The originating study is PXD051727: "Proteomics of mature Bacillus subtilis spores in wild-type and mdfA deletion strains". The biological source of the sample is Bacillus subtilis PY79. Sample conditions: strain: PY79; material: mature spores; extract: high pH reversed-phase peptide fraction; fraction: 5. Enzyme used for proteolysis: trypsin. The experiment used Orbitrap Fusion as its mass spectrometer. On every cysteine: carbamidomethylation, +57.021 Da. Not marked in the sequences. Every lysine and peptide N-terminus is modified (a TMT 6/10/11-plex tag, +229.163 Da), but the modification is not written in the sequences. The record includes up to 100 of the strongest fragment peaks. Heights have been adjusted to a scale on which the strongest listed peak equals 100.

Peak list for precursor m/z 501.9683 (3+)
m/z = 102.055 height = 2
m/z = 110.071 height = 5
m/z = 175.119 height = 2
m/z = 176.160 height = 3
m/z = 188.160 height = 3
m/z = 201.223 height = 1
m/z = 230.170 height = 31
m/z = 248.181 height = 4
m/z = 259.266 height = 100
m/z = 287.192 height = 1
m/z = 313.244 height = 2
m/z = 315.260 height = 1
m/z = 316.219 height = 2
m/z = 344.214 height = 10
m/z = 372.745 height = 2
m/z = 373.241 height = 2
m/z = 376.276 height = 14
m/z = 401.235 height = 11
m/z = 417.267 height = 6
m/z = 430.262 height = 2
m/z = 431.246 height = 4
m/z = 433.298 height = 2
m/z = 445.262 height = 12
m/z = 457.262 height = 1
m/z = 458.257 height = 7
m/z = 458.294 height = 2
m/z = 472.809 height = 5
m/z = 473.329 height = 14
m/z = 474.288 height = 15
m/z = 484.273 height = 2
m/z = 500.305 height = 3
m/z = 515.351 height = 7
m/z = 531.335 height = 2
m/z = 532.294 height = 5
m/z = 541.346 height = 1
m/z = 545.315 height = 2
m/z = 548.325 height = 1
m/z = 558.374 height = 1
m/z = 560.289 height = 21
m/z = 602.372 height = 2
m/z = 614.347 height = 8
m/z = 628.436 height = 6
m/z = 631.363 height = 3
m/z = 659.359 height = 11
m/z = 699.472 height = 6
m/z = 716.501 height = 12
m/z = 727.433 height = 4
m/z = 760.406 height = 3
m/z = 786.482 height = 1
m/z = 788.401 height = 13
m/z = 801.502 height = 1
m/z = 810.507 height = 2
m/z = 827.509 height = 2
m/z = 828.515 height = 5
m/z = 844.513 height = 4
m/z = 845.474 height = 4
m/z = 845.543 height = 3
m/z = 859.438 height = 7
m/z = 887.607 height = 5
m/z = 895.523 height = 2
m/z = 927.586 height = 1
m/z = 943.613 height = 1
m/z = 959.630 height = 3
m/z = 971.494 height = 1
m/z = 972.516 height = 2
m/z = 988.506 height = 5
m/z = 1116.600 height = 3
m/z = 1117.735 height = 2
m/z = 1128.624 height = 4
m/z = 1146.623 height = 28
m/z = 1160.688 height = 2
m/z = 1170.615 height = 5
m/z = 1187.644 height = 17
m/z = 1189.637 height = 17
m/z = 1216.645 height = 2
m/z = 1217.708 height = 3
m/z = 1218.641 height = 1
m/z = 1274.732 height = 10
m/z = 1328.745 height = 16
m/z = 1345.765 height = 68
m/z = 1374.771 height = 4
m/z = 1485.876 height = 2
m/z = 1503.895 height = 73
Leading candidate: GGSEVEALRK
Est. probability: 0.99
Mods: only the fixed ones
Precursor mass error: +0.6 ppm
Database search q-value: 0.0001
From protein: Small ribosomal subunit protein uS3 (rpsC, P21465)
Location: 79-88
Taxon: Bacillus subtilis
Fragment matches:
Imm-E	102.055
tag ion	230.170
b1	287.192
a2	316.219
b2	344.214
y1	376.276
b3	431.246
y6++	472.809
y2-NH3	515.351
a4	532.294
b4	560.289
y3-NH3	628.436
a5	631.363
b5	659.359
y4-NH3	699.472
y4	716.501
a6	760.406
b6	788.401
y5-NH3	828.515
y5	845.543
b7	859.438
y6-NH3	927.586
b8	972.516
b9	1128.624
y8	1160.688
y9	1217.708
parent	1503.895